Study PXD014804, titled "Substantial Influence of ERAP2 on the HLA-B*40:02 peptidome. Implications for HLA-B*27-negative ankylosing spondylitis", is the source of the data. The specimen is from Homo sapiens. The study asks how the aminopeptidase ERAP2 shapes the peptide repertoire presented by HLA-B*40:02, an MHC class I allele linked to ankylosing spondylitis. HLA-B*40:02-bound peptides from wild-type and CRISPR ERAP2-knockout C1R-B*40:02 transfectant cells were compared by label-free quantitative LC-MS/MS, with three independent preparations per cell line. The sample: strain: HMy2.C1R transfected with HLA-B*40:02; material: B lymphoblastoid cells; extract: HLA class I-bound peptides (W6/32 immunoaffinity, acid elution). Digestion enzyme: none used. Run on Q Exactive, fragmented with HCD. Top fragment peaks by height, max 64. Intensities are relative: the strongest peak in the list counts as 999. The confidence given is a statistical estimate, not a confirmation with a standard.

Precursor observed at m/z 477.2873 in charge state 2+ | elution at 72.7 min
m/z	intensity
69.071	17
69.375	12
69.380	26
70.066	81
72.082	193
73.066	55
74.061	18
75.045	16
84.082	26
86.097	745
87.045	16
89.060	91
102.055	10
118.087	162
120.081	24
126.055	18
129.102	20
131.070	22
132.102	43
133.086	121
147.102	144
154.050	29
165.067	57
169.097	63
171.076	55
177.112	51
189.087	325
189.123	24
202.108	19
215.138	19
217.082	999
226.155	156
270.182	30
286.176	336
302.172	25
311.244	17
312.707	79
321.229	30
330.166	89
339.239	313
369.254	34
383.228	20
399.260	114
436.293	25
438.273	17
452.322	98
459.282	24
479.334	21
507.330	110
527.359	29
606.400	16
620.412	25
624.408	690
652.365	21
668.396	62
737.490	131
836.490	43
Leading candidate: SEIPKLPAV
Posterior probability: 0.99
Could also be: none in contention
PTMs: none
Molecular formula: C44H76N10O13
Monoisotopic mass: 952.5593 Da
Error: +0.7 ppm
Intensity explained: 82%
Backbone bonds with an ion: 7 of 8
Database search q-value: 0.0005
Protein match: Napsin-A (NAPSA, O96009)
Species: Homo sapiens
Neutral mass: 952.560 Da
Stretches of unproven order: S1-E2
Annotation: y1 (118.087) | y2 (189.123) | y3 (286.176) | y4 (399.260) | y5 (527.359) | y6 (624.408) | y6++ (312.707) | y7 (737.490) | y7++ (369.254) | b2 (217.082) | b3 (330.166) | b6 (668.396) | b7++ (383.228) | b8 (836.490) | a2 (189.087) | a3 (302.172) | int. PA (169.097) | int. PK (226.155) | int. IPK (339.239) | int. PKLP (436.293) | int. IPKL (452.322) | int. PKLPA (507.330) | imm P (70.066) | imm V (72.082) | imm K-NH3 (84.082) | imm L/I (86.097) | imm E (102.055)